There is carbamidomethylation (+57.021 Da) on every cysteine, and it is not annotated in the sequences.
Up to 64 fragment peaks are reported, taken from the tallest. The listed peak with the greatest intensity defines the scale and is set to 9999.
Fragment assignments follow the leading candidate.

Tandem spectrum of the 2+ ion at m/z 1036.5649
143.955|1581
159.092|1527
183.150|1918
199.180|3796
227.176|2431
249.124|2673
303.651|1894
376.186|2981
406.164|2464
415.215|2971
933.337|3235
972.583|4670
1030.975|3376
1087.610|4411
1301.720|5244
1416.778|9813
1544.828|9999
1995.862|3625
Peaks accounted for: y9 972.583, y10 +D 1087.610, y13 +DTI 1416.778, y14 +Q 1544.828, b2 +LI 227.176, a2 199.180
Suggested sequence: LISDVQDTIDSLLQALATR
Estimated confidence: highly likely
PTMs: none; Chemical formula: C89H154N24O32; Explained intensity: 51%; Protein match: HEAT repeat-containing protein 5A (MEDL_56475, A0A8S3UF22); Protein's organism: Mytilus edulis

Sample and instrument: The analysed material came from Mytilus edulis. Sample details: material: digestive gland mitochondria; extract: phosphoprotein enrichment; treatment: normoxic control. Proteins were subjected to digestion with trypsin. Data were collected on Q Exactive.